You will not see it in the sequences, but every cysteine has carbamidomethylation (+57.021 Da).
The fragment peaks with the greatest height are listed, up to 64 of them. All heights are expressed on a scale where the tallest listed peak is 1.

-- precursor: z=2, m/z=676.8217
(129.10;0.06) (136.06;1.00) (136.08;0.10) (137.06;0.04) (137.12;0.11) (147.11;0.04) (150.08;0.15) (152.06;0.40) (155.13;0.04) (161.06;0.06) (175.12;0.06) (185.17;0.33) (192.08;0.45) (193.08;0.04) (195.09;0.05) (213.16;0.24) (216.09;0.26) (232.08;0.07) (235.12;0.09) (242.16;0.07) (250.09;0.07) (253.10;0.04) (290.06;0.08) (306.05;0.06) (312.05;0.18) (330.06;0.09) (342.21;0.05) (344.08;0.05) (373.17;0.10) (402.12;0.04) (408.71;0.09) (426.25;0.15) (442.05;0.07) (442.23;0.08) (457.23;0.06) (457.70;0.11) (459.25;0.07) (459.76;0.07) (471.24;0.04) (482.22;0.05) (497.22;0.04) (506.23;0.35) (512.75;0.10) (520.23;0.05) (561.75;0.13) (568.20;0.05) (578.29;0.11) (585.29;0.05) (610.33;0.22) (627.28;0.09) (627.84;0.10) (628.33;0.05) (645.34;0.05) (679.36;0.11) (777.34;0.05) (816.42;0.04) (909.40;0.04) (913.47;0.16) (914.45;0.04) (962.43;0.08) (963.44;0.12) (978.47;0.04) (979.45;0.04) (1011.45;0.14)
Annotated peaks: y1 +K(+8.01) (155.13); y2 +S (242.16); y4 +PS (426.25); y6 +PS (610.33); y7 +S(+79.97) (777.34); y8++ +H (457.70); y9 +P (1011.45); y9++ (506.23); b2 +LV (213.16); b3 +E (342.21); y1-H2O (137.12); y7-H3PO4 (679.36); y8-H3PO4 (816.42); y8-H3PO4++ (408.71); y9-H3PO4 (913.47); y9-H3PO4++ (457.23); y9-H2O++ (497.22); y10-H2O++ (561.75); b6-H3PO4 (645.34); b8-H2O (909.40); a2 (185.17); precursor-H3PO4++ (627.84); internal PHS(+79.97) (402.12); precursor-H3PO4++ isotope (628.33)
Ranked matches: {"LVEPHS(+79.97)PSPSSK(+8.01)": 0.98}
PTMs: phosphorylation on S6 and a heavy SILAC label on K12
Formula: C49[13C]6H90N13[15N]2O22P
Intensity explained: 37%
Bond coverage: 8 of 11
Protein: Zinc finger protein 609 (ZNF609, O15014)
Position in protein: 571-582
Species: Homo sapiens
Residues the ladder does not order: L1-V2, P7-S8, P9-S10

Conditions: Origin (species): Homo sapiens. Tandem mass spectra were obtained on Orbitrap Fusion.